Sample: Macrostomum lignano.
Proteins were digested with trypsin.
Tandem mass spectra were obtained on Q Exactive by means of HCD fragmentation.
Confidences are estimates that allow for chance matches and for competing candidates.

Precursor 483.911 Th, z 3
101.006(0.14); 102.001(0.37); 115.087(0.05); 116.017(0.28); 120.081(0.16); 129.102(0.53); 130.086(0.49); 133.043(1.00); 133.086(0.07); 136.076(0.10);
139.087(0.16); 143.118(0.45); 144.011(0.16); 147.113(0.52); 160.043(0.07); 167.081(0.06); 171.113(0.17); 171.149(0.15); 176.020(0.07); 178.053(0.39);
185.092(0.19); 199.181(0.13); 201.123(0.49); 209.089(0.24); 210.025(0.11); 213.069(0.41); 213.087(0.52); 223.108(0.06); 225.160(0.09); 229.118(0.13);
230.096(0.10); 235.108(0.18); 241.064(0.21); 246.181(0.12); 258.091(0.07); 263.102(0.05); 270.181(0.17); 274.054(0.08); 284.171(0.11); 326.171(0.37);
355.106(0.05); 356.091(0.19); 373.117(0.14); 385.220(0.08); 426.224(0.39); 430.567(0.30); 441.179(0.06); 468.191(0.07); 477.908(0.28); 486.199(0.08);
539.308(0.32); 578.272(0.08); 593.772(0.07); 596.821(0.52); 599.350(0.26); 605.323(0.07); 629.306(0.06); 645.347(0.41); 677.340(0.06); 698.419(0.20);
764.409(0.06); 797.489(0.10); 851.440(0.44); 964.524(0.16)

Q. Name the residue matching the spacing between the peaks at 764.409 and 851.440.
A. Peak-to-peak difference 87.031; matches serine (S), residue mass 87.032.

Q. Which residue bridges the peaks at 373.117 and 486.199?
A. They sit 113.082 apart, and that matches leucine or isoleucine (L/I) (residue mass 113.084).

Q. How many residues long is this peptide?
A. It contains 12 residues.

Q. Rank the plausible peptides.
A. C(cam)PDLISTRTC(cam)VK (confident, 99%)

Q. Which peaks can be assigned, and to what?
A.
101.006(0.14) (?); 102.001(0.37) (?); 115.087(0.05) (?); 116.017(0.28) (?); 120.081(0.16) (?); 129.102(0.53) (y1-H2O); 130.086(0.49) (y1-NH3); 133.043(1.00) (a1); 133.086(0.07) (?); 136.076(0.10) (?);
139.087(0.16) (?); 143.118(0.45) (?); 144.011(0.16) (?); 147.113(0.52) (y1); 160.043(0.07) (?); 167.081(0.06) (?); 171.113(0.17) (?); 171.149(0.15) (?); 176.020(0.07) (?); 178.053(0.39) (?);
185.092(0.19) (?); 199.181(0.13) (?); 201.123(0.49) (?); 209.089(0.24) (?); 210.025(0.11) (?); 213.069(0.41) (?); 213.087(0.52) (?); 223.108(0.06) (?); 225.160(0.09) (?); 229.118(0.13) (?);
230.096(0.10) (a2); 235.108(0.18) (?); 241.064(0.21) (?); 246.181(0.12) (y2); 258.091(0.07) (b2); 263.102(0.05) (?); 270.181(0.17) (?); 274.054(0.08) (?); 284.171(0.11) (?); 326.171(0.37) (internal PDL);
355.106(0.05) (b3-H2O); 356.091(0.19) (?); 373.117(0.14) (b3); 385.220(0.08) (?); 426.224(0.39) (y7 2+); 430.567(0.30) (y11 3+); 441.179(0.06) (?); 468.191(0.07) (b4-H2O); 477.908(0.28) (p-H2O 3+); 486.199(0.08) (b4);
539.308(0.32) (y9 2+); 578.272(0.08) (?); 593.772(0.07) (b10-H2O 2+); 596.821(0.52) (y10 2+); 599.350(0.26) (?); 605.323(0.07) (?); 629.306(0.06) (?); 645.347(0.41) (y11 2+); 677.340(0.06) (?); 698.419(0.20) (?);
764.409(0.06) (y6); 797.489(0.10) (?); 851.440(0.44) (y7); 964.524(0.16) (y8)
Further peaks fit a co-eluting peptide: GLVVTITHK (2+), giving b2 171.113, b3 270.181, y2 284.171, y3 385.220, y5 599.350, y6 698.419, y7 797.489